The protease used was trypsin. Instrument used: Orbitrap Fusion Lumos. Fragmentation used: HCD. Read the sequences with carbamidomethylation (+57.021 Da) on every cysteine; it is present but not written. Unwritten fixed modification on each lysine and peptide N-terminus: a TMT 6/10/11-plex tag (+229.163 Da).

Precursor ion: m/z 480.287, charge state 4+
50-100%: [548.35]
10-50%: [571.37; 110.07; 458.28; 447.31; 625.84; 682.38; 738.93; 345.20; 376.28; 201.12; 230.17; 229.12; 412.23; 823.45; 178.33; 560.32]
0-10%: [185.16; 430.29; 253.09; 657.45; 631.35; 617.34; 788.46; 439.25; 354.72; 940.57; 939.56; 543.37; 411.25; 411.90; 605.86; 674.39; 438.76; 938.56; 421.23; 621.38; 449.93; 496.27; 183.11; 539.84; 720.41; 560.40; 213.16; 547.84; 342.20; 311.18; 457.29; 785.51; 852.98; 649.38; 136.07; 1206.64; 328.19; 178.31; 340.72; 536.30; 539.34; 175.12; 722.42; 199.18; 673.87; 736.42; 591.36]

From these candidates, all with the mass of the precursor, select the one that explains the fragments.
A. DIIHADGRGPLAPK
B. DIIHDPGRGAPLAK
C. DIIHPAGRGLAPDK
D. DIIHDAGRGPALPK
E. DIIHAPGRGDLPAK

B, DIIHDPGRGAPLAK. Matched b and y ions per candidate: 11 for A, 18 for B, 9 for C, 14 for D and 14 for E.

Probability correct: 0.99
Fragment matches:
mz,ion
110.07,imm. H
230.17,tag ion
253.09,int HD
311.18,int PGR
345.20,b1
354.72,b4 2+
376.28,y1
412.23,b5 2+
421.23,b10 3+
430.29,a2
447.31,y2
449.93,y11 3+
458.28,b2
539.84,y9-NH3 2+
543.37,a3
548.35,y9 2+
560.40,y3
571.37,b3
605.86,y10 2+
631.35,b10 2+
657.45,y4
674.39,y11 2+
722.42,y12-NH3 2+
736.42,b12 2+
785.51,y6
823.45,b5